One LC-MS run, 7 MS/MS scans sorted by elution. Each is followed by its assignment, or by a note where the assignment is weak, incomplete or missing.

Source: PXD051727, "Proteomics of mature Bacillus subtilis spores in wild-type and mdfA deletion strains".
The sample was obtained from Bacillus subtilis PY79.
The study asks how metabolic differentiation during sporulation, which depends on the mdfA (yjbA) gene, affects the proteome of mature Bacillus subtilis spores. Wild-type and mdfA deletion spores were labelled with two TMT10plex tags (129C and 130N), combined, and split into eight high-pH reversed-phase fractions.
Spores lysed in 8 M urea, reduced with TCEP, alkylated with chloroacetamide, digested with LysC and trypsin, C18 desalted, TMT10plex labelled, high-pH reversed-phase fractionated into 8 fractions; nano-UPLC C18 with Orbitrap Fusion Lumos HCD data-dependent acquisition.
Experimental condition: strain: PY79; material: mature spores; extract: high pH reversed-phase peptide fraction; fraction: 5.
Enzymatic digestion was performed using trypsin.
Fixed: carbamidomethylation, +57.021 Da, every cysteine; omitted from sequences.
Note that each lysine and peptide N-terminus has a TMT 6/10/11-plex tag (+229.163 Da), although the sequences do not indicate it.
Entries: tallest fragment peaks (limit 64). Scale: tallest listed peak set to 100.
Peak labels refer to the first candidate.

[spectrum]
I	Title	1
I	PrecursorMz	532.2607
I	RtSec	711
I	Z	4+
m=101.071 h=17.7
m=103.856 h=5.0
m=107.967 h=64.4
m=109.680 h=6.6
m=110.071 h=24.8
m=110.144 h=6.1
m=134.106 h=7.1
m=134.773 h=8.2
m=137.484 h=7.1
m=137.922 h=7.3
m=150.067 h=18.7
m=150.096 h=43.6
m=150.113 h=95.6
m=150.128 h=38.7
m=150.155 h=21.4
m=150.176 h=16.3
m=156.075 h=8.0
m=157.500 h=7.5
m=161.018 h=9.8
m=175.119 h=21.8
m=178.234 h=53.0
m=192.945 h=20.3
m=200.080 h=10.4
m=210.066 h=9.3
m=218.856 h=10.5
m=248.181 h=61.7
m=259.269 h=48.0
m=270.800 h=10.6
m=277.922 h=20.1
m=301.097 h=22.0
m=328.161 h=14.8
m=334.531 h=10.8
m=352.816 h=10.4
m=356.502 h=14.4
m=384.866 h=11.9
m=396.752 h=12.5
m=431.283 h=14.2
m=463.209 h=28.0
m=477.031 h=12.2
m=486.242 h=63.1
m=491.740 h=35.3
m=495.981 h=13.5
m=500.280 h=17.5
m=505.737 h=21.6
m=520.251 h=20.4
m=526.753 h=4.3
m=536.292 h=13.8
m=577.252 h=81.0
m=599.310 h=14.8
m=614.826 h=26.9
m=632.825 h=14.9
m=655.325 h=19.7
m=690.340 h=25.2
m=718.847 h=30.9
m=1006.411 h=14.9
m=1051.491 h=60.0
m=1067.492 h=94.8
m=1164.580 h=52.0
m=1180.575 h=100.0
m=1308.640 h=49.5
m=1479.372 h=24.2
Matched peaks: imm. Q at 101.07, imm. H at 110.07, y1 at 175.12, b7 3+ at 356.50, y3 at 463.21, b6 2+ at 505.74, y4 at 577.25, y5 at 690.34, b10 2+ at 718.85, b7 at 1067.49, b8 at 1180.58, b9 at 1308.64
Shortlist:
#1 M(+15.99)H(+15.99)NTQHGLQQLNQCR, probability 0.35
#2 M(+15.99)HNTQH(+15.99)GLQQLNQCR, probability 0.35
The doubt is over which residue is modified.
Precursor neutral mass: 2125.014 Da

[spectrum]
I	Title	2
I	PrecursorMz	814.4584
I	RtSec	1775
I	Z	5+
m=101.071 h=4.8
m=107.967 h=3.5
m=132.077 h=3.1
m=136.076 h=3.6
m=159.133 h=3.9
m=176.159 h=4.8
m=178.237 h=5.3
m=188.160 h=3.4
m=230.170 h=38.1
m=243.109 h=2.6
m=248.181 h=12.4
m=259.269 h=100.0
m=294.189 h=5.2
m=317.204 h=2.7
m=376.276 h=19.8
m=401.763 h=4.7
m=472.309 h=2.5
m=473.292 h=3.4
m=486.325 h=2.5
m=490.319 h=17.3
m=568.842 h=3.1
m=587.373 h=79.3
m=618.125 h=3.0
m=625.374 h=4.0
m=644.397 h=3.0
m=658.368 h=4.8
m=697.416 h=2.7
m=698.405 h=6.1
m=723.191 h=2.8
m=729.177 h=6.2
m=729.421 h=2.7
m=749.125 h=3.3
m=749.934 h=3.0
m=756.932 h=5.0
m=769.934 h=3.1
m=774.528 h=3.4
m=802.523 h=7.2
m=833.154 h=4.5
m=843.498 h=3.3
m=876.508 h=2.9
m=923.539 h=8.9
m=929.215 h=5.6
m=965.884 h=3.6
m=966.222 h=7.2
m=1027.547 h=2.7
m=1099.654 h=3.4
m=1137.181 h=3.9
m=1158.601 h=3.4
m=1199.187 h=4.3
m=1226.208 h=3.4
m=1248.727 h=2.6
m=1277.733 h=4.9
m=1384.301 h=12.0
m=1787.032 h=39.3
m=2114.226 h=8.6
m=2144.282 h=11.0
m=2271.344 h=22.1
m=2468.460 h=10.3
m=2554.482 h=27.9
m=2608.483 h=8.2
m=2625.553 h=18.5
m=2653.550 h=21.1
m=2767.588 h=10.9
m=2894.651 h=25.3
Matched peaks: imm. Q at 101.07, intact tag at 230.17, internal NQ at 243.11, y3 2+ at 294.19, b1 at 317.20, y1 at 376.28, b3 2+ at 401.76, y2-H2O at 472.31, y2-NH3 at 473.29, internal QK at 486.33, y2 at 490.32, y3 at 587.37, b8 2+ at 658.37, y4-H2O at 697.42, y4-NH3 at 698.41, a3 at 774.53, b3 at 802.52, b14 3+ at 833.15, b18 3+ at 965.88, b18 3+ isotope at 966.22, y8-NH3 at 1027.55, b6 at 1099.65, b15 2+ at 1277.73, b17 2+ at 1384.30, b10 at 1787.03, b11 at 2144.28, b15 at 2554.48, a16 at 2625.55, b16 at 2653.55, b17 at 2767.59
Shortlist:
#1 SQKPAETN(+0.98)KNKQPQGVNQQSAGNQPNK picked at isotope +1, probability 0.70
#2 SQKPAETN(+0.98)KNKQPQGVNQQSAGN(+0.98)QPNK, probability 0.10
Precursor neutral mass: 4067.256 Da (M+1 peak)

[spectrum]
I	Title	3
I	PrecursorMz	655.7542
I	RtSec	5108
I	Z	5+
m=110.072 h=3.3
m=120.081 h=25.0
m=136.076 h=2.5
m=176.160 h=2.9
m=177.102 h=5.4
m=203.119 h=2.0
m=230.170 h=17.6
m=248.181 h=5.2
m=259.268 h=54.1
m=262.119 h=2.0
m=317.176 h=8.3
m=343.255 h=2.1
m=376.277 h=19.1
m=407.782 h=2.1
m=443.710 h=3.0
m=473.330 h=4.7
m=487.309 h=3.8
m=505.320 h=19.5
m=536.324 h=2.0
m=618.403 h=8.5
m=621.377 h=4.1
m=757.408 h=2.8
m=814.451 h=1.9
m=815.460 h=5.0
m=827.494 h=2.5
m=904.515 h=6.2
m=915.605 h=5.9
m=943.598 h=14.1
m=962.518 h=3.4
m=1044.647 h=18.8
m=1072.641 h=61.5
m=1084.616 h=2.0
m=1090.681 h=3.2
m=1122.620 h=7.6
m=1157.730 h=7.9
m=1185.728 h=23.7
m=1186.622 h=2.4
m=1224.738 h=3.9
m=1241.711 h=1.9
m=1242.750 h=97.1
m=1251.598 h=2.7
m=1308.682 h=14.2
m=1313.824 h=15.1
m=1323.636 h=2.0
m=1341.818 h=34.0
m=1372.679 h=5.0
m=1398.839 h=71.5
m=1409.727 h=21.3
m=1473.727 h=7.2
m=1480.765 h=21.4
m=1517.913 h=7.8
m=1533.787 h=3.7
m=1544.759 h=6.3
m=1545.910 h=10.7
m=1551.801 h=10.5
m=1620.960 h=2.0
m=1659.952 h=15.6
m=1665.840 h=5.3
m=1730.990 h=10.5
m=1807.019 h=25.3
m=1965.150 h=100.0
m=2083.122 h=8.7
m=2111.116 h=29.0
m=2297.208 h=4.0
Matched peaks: imm. F at 120.08, intact tag at 230.17, internal FN at 262.12, b1 at 343.26, y1 at 376.28, b3 2+ at 407.78, y2-H2O at 487.31, y2 at 505.32, y3 at 618.40, a4 at 915.61, b4 at 943.60, a5 at 1044.65, b5 at 1072.64, a6 at 1157.73, b6 at 1185.73, b7-H2O at 1224.74, b7 at 1242.75, y9-CH4SO at 1308.68, a8 at 1313.82, b8 at 1341.82, y9 at 1372.68, b9 at 1398.84, y10-CH4SO at 1409.73, y10 at 1473.73, y11-CH4SO at 1480.77, a10 at 1517.91, y11 at 1544.76, b10 at 1545.91, y12-CH4SO at 1551.80, b11 at 1659.95, y13-CH4SO at 1665.84, b12 at 1730.99, a16 at 2083.12, b16 at 2111.12, b17 at 2297.21
Shortlist:
#1 LKNEEIGVGFNAATGEWVNM(+15.99)IEK, carrying a sodium ion in place of a proton (+21.982 Da) at an undetermined site, probability 0.85
Precursor neutral mass: 3273.735 Da

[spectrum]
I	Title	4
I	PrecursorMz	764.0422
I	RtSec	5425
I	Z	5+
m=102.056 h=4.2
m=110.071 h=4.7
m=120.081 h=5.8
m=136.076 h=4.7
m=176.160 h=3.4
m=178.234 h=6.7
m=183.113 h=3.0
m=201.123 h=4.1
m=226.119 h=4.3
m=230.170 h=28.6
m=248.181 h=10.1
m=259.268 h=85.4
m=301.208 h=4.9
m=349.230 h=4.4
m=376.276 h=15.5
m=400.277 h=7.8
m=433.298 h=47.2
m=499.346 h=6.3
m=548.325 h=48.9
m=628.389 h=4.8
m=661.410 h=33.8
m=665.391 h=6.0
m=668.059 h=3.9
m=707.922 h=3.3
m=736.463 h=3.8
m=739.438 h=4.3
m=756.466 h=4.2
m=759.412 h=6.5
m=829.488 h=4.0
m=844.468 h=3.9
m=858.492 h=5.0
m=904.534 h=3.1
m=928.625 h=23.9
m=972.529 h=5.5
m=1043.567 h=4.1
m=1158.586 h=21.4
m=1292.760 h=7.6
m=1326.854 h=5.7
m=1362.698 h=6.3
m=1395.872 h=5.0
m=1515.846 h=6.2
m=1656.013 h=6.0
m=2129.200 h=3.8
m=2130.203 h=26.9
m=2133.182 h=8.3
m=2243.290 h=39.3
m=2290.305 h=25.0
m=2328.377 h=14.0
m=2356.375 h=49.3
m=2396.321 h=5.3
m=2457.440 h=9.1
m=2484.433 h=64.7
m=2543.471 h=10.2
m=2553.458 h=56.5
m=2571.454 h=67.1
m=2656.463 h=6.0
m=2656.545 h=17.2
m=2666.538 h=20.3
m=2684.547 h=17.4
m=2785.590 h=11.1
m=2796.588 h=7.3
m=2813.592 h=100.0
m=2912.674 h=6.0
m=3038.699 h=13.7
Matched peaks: imm. E at 102.06, internal SL-H2O at 183.11, internal SL at 201.12, intact tag at 230.17, b1 at 301.21, y1 at 376.28, b2 at 400.28, y2 at 433.30, b3 at 499.35, y3 at 548.33, b4 at 628.39, y4 at 661.41, b6 at 844.47, y7 at 904.53, b7 at 972.53, b8 at 1043.57, b9 at 1158.59, b10 at 1515.85, b13 at 2130.20, b14 at 2243.29, a15 at 2328.38, b15 at 2356.38, b16 at 2484.43, a17 at 2543.47, b17-H2O at 2553.46, b17 at 2571.45, a18 at 2656.55, b18-H2O at 2666.54, b18 at 2684.55, a19 at 2785.59, b19-NH3 at 2796.59, b19 at 2813.59, b20 at 2912.67, b22-H2O at 3038.70
Shortlist:
#1 AVVESEQAN(+0.98)KKQELLQSLEVGSVLDGK, probability 0.98
Precursor mass error: +1.1 ppm
Cleavages seen: 21 of 26
Precursor neutral mass: 3815.175 Da

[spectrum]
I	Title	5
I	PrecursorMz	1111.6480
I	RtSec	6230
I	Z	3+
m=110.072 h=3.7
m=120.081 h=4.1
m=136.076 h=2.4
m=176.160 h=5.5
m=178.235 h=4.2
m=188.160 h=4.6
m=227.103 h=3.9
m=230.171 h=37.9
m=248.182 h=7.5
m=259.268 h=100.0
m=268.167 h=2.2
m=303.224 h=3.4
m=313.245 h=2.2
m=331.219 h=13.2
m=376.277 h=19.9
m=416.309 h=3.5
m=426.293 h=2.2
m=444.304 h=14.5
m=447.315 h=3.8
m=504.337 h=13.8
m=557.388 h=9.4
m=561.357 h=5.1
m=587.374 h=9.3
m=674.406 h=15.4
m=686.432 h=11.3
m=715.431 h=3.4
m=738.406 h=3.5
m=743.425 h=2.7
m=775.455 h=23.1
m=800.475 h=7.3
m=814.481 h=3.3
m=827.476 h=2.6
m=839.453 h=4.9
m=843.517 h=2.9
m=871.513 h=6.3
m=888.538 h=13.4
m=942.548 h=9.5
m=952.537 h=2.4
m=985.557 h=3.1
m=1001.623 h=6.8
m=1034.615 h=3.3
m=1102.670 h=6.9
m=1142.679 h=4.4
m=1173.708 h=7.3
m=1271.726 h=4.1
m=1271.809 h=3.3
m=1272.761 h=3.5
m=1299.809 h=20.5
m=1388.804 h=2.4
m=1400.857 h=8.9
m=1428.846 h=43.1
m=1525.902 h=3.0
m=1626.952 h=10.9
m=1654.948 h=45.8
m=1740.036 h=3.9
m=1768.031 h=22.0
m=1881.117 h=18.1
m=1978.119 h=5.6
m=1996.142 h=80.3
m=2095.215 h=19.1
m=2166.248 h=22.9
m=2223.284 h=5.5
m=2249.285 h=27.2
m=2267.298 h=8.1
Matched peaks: internal EP at 227.10, intact tag at 230.17, a1 at 303.22, b1 at 331.22, y1 at 376.28, a2 at 416.31, b2-H2O at 426.29, b2 at 444.30, y2 at 447.32, y3 at 504.34, b3 at 557.39, y4-CH4SO at 587.37, y5-CH4SO at 674.41, b4 at 686.43, y5 at 738.41, y6-CH4SO at 775.46, b5 at 800.48, y6 at 839.45, a6 at 843.52, b6 at 871.51, y7-CH4SO at 888.54, b7 at 942.55, y7 at 952.54, y8-CH4SO at 1001.62, y9-CH4SO at 1102.67, y10-CH4SO at 1173.71, a8 at 1271.81, b8 at 1299.81, a9 at 1400.86, b9 at 1428.85, b10 at 1525.90, a11 at 1626.95, b11 at 1654.95, a12 at 1740.04, b12 at 1768.03, b13 at 1881.12, b14-H2O at 1978.12, b14 at 1996.14, b15 at 2095.22, b16 at 2166.25, b17-H2O at 2249.29, b17 at 2267.30
Shortlist:
#1 TIIENAAKEPEIIDVATLLTSM(+15.99)GAK picked at isotope +1, probability 0.90
Cleavages seen: 23 of 24
Precursor neutral mass: 3331.922 Da (M+1 peak)

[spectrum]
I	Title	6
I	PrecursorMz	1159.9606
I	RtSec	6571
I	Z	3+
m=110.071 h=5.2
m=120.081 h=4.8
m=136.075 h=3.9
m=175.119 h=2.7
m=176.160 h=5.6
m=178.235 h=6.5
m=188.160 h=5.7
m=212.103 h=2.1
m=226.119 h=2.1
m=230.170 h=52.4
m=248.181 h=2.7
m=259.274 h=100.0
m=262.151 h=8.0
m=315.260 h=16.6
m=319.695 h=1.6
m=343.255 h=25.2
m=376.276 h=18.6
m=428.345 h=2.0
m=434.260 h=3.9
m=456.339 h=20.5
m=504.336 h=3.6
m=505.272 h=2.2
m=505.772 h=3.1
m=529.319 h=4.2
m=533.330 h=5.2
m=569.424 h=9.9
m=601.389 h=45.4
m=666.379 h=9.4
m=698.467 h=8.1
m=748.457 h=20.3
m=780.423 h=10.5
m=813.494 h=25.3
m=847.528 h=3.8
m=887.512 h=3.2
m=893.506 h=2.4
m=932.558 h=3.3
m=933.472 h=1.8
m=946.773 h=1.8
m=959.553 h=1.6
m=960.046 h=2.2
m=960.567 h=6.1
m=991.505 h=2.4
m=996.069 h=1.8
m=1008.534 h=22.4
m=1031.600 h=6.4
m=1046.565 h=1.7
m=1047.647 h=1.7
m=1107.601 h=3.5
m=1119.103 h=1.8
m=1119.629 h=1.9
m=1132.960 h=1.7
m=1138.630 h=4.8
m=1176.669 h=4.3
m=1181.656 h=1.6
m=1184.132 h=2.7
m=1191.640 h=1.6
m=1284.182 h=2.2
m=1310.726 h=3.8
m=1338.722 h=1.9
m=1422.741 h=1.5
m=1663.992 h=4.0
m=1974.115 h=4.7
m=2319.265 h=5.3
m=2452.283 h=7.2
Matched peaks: imm. F at 120.08, imm. Y at 136.08, internal PQ at 226.12, intact tag at 230.17, a1 at 315.26, b1 at 343.26, y1 at 376.28, a2 at 428.35, b2 at 456.34, y2 at 504.34, b3 at 569.42, y3 at 601.39, b4 at 698.47, y4 at 748.46, b5 at 813.49, y5 at 847.53, y11-H2O 2+ at 887.51, b6 at 960.57, y13 2+ at 996.07, b7 at 1031.60, y7 at 1047.65, a10 at 1310.73, b10 at 1338.72, y13-NH3 at 1974.12, b18-CH4SO at 2452.28
Shortlist:
#1 ILLEDFASGYM(+15.99)QAEKEESLVFPQK picked at isotope +2, probability 0.98
Cleavages seen: 15 of 23
Precursor neutral mass: 3476.860 Da (M+2 peak)

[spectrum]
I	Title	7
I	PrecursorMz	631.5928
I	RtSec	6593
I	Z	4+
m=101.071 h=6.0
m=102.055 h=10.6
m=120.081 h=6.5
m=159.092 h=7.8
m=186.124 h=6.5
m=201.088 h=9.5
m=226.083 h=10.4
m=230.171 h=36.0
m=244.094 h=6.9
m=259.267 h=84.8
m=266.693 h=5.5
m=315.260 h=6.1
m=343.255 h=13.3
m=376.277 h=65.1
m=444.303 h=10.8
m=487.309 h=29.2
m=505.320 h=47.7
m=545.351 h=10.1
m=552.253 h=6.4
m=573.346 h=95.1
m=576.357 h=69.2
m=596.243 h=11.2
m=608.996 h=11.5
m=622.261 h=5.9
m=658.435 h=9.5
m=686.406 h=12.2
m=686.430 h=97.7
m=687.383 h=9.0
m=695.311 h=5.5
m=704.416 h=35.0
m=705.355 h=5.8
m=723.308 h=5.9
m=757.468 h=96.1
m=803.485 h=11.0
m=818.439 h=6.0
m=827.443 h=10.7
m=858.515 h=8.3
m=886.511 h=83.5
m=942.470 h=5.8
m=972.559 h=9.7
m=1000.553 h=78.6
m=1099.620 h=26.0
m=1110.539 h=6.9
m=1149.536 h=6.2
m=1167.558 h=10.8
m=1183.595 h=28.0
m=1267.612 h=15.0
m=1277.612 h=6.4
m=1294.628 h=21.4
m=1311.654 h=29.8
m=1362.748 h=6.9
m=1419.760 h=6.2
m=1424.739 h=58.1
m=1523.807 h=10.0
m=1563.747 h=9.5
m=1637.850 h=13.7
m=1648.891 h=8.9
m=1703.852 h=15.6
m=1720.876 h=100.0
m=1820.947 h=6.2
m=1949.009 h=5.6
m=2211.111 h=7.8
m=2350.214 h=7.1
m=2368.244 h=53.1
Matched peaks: imm. Q at 101.07, imm. E at 102.06, imm. W at 159.09, internal AE at 201.09, internal EN-H2O at 226.08, intact tag at 230.17, internal EN at 244.09, a1 at 315.26, b1 at 343.26, y1 at 376.28, b2 at 444.30, y2-H2O at 487.31, y2 at 505.32, a3 at 545.35, b3 at 573.35, y3 at 576.36, a4 at 658.44, y4-H2O at 686.41, b4 at 686.43, y4-NH3 at 687.38, y4 at 704.42, b5 at 757.47, y5 at 803.49, a6 at 858.52, b6 at 886.51, a7 at 972.56, b7 at 1000.55, b8 at 1099.62, y8 at 1183.60, y9-NH3 at 1294.63, y9 at 1311.65, y10 at 1424.74, y11 at 1523.81, y12 at 1637.85, b13-NH3 at 1703.85, b13 at 1720.88
Shortlist:
#1 LTELAENVLQGWDVQAEK, carrying a sodium ion in place of a proton (+21.982 Da) at an undetermined site, probability 0.90
Precursor neutral mass: 2522.342 Da